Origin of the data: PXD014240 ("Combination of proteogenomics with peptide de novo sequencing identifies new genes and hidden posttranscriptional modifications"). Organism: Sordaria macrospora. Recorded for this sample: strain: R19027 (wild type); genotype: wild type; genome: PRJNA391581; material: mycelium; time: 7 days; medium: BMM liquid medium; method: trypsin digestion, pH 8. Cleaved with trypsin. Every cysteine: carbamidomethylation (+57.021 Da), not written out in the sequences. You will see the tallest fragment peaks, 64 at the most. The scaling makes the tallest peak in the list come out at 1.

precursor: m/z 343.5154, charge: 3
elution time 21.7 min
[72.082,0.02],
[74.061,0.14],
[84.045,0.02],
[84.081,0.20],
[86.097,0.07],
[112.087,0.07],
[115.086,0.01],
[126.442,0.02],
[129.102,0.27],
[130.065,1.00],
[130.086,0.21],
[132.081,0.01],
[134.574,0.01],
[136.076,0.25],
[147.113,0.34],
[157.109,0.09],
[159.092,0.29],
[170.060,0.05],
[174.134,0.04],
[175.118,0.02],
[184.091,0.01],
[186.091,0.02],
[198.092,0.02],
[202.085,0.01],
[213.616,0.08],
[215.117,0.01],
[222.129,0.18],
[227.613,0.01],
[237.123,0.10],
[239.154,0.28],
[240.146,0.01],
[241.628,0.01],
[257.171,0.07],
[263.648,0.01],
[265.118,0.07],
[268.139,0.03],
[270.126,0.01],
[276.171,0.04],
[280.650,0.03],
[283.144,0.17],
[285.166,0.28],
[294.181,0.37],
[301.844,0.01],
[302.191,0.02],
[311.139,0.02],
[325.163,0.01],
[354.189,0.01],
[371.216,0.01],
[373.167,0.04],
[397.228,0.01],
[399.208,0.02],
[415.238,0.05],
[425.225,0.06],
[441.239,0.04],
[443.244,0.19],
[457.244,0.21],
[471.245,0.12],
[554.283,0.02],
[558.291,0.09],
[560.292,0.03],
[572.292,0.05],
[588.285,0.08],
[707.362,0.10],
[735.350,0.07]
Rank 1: RQWTYFK
Certainty: almost certain
Chemical formula: C50H69N13O11 | Mass error: +0.4 ppm | Matched intensity: 58% | Bonds covered: 5 of 6 | Source protein: MSC1 protein (SMACR_07332, A0A8S8ZCX6) | Taxon: Sordaria macrospora | Residues the ladder does not order: R1-Q2
Peaks accounted for:
y1	147.113
y1^2	74.061
y2	294.181
y3	457.244
y4	558.291
b2	285.166
b3	471.245
b4	572.292
b5	735.350
y1-H2O	129.102
y1-NH3	130.086
y2-H2O	276.171
b2-NH3	268.139
b2-NH3^2	134.574
b3-NH3^2	227.613
b4-H2O	554.283
a2	257.171
a5	707.362
int. TY-CO	237.123
int. TY	265.118
int. YF-CO	283.144
int. YF	311.139
immonium Q-NH3	84.045
immonium K-NH3	84.081
immonium R-NH3	112.087
immonium Y	136.076
immonium W	159.092